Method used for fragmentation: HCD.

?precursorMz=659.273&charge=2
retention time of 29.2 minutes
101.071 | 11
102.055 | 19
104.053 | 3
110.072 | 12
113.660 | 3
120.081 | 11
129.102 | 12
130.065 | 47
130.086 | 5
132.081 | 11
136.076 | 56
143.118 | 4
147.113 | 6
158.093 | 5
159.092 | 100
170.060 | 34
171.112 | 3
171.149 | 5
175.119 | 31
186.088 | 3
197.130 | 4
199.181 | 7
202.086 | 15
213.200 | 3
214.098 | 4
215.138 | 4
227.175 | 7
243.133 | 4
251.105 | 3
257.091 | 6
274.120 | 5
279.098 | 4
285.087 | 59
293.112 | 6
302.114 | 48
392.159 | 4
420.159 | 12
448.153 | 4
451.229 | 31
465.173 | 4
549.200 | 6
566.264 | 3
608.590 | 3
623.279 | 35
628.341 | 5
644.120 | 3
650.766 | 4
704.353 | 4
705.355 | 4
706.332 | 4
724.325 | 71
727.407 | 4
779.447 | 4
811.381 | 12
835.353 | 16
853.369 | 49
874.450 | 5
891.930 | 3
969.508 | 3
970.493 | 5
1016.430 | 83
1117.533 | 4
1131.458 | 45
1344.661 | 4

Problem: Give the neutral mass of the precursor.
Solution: M = (m/z − 1.00728) × 2 = 1316.531 Da.

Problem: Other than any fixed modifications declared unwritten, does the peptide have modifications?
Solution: No, nothing to report.

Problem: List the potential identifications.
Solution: WDYETGDFER
Posterior probability: 0.99

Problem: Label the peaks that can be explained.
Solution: 175.119 [y1], 451.229 [y3], 623.279 [y5], 724.325 [y6], 853.369 [y7], 1016.430 [y8], 1131.458 [y9], 302.114 [b2], 465.173 [b3], 158.093 [y1-NH3], 835.353 [y7-H2O], 274.120 [a2], 650.766 [prec-NH3²⁺], 279.098 [internal DY], 293.112 [internal YE], 102.055 [imm. E], 120.081 [imm. F], 136.076 [imm. Y], 159.092 [imm. W]

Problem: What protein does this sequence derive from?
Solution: Platelet-activating factor acetylhydrolase IB subunit beta (PAFAH1B1, P43034), residues 135 to 144.

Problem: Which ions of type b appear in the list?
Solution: b2 and b3.